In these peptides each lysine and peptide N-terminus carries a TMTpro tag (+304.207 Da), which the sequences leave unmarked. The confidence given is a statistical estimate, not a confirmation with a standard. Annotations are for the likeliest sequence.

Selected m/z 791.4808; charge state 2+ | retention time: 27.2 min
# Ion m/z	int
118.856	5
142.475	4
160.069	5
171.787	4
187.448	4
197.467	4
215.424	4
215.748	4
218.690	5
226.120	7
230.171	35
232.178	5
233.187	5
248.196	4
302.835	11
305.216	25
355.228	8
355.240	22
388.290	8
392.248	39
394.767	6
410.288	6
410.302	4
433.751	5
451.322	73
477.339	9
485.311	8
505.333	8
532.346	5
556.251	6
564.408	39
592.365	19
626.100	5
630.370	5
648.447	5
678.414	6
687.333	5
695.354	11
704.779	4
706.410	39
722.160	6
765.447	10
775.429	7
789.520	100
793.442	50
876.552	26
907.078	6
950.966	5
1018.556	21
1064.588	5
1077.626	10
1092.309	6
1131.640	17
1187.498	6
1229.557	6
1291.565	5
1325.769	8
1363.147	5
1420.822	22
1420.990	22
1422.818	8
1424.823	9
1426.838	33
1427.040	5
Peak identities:
451.322: y1+
564.408: y2+
789.520: y4+
876.552: y5+
1077.626: y7+
392.248: b1+
505.333: b2+
592.365: b3+
706.410: b4+
793.442: b5+
1018.556: b7+
1131.640: b8+
775.429: b5-H2O+
477.339: a2+
678.414: a4+
765.447: a5+
226.120: internal PQ
305.216: whole tag
Assignment: SLSNSPQLK
ID confidence: 0.99
PTMs: only the fixed ones
Molecular formula: C57[13C]14H122N14[15N]4O21
Calculated monoisotopic mass: 1580.9383 Da
Share of listed intensity explained: 58%
Cleavages seen: 7 of 8
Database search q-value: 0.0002
Source protein: FYVE, RhoGEF and PH domain-containing protein 5 (Fgd5, Q80UZ0)
Order not shown by the fragments: P6-Q7

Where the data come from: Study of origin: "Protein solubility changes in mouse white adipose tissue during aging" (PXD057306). Source species: Mus musculus. The peptides come from proteins digested with trypsin. Mass spectrometer: Q Exactive HF. Fragmentation method: HCD.